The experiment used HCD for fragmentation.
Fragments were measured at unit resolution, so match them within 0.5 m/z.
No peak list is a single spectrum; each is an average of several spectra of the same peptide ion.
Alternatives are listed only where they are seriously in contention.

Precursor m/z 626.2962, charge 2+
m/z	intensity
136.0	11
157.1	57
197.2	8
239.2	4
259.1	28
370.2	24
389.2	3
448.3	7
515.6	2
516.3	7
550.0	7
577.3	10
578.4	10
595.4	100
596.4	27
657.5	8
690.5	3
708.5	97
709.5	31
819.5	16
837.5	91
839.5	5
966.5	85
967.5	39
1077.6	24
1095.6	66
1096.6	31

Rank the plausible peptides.
GVEEELEQYR, confident

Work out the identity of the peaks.
imm Y = 136.0, b2 = 157.1, y3-H2O = 448.3, a5 = 516.3, y4-H2O = 577.3, y4 = 595.4, y4 isotope = 596.4, b6 = 657.5, y5-H2O = 690.5, y5 = 708.5, y5 isotope = 709.5, y6-H2O = 819.5, y6 = 837.5, y7 = 966.5, y7 isotope = 967.5, b9 = 1077.6, y8 = 1095.6, y8 isotope = 1096.6

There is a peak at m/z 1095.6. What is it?
The m/z 1095.6 peak is y8, meaning the last 8 residues (EEELEQYR), charge 1+.

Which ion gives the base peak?
You are looking at y4 at m/z 595.4, which corresponds to the last 4 residues (EQYR), charge 1+.